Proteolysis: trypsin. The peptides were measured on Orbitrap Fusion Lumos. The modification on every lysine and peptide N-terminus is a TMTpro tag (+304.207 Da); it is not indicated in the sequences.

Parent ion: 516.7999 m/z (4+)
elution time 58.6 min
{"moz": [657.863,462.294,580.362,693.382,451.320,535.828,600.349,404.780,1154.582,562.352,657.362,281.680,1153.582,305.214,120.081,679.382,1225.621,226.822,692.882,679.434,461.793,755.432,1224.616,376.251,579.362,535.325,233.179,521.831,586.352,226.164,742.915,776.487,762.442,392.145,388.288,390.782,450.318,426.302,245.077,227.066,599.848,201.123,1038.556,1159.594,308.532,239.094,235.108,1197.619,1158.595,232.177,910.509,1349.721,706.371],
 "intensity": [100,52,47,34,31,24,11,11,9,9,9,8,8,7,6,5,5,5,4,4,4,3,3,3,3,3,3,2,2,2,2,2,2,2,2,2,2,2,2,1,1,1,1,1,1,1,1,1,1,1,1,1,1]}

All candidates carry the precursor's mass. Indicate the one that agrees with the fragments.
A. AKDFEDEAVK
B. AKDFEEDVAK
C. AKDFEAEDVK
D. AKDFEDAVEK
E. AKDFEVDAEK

Pick D, AKDFEDAVEK. How many b and y ions does each candidate match? 8 for A, 7 for B, 7 for C, 12 for D and 9 for E.

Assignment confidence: confident
Fragment assignments:
451.320,y1
226.164,y1(2+)
580.362,y2
679.434,y3
376.251,b1
404.780,b2(2+)
462.294,b3(2+)
535.828,b4(2+)
600.349,b5(2+)
657.863,b6(2+)
693.382,b7(2+)
742.915,b8(2+)
562.352,y2-H2O
281.680,y2-H2O(2+)
227.066,internal-ED-H2O
245.077,internal-ED
392.145,internal-DFE
120.081,immonium F
305.214,intact tag